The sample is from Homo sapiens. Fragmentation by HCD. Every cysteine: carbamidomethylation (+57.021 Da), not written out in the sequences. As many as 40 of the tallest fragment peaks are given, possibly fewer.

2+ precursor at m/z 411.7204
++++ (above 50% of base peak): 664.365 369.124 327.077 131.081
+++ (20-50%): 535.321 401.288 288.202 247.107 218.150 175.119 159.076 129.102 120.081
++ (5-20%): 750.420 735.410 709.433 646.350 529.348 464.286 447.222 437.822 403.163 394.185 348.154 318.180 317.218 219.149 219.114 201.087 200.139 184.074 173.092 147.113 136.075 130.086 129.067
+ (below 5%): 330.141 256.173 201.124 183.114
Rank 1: SAEAFVAK (confidence 99%)
Calculated monoisotopic mass: 821.4283 Da
Bonds covered: 7 of 7
Source protein: U3 small nucleolar RNA-associated protein 6 homolog (UTP6, Q9NYH9)
Protein's organism: Homo sapiens
Observed mass: 821.426 Da
Fragment matches: 120.081: immonium F, 129.102: y1-H2O, 130.086: y1-NH3, 131.081: a2, 147.113: y1, 159.076: b2, 173.092: AE-CO internal, 200.139: y2-H2O, 201.087: AE internal, 201.124: y2-NH3, 218.150: y2, 219.114: AF internal, 317.218: y3, 318.180: AFV internal, 348.154: EAF internal, 447.222: EAFV internal, 464.286: y4, 535.321: y5, 646.350: y6-H2O, 664.365: y6, 735.410: y7